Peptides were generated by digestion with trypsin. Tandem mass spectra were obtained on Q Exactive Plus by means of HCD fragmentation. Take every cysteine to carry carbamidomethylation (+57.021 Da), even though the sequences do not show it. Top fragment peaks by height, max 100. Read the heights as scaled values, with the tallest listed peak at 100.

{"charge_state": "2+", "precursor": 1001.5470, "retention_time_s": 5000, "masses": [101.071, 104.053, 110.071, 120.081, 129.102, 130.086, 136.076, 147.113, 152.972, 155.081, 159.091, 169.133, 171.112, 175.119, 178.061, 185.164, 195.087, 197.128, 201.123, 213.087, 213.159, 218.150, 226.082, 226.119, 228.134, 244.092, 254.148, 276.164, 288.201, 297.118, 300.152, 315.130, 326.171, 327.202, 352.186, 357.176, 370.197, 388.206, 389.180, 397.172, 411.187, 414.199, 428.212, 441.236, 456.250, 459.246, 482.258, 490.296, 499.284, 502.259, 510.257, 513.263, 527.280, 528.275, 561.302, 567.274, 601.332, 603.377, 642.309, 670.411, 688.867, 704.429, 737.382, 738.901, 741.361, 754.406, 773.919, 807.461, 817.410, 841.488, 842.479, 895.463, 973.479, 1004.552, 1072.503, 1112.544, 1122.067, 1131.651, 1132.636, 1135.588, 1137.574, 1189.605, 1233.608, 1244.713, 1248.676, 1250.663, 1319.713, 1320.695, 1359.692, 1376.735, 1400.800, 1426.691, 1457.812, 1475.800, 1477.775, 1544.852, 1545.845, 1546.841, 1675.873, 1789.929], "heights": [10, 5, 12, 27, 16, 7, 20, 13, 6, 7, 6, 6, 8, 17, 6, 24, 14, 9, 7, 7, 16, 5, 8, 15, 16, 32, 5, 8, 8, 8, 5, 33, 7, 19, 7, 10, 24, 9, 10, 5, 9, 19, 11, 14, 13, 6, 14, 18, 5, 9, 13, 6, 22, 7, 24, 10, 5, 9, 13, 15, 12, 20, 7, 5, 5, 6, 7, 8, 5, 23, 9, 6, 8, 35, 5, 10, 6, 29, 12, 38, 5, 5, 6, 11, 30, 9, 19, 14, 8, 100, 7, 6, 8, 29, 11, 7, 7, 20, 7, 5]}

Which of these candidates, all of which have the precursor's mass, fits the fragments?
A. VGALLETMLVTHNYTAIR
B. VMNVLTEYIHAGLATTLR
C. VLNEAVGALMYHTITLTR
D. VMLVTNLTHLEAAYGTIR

C fits best.

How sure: near certain, 99%
Fragment annotation:
ion	m/z
Imm-M	104.053
Imm-H	110.071
Imm-Y	136.076
internal AV	171.112
y1	175.119
a2	185.164
b2	213.159
internal NE-H2O	226.082
internal LN	228.134
internal NE	244.092
y2	276.164
internal NEA-H2O	297.118
internal EAV	300.152
internal NEA	315.130
b3	327.202
internal LNE	357.176
internal NEAV	414.199
internal LNEA	428.212
b4	456.250
y4	490.296
a5	499.284
b5-NH3	510.257
b5	527.280
y5	603.377
y12++	688.867
y6	704.429
b8-NH3	737.382
b8	754.406
y14++	773.919
y7	841.488
y16++	895.463
y8	1004.552
y9	1135.588
y10	1248.676
y11	1319.713
y12-NH3	1359.692
y12	1376.735
y13	1475.800
y14	1546.841
y15	1675.873
y16	1789.929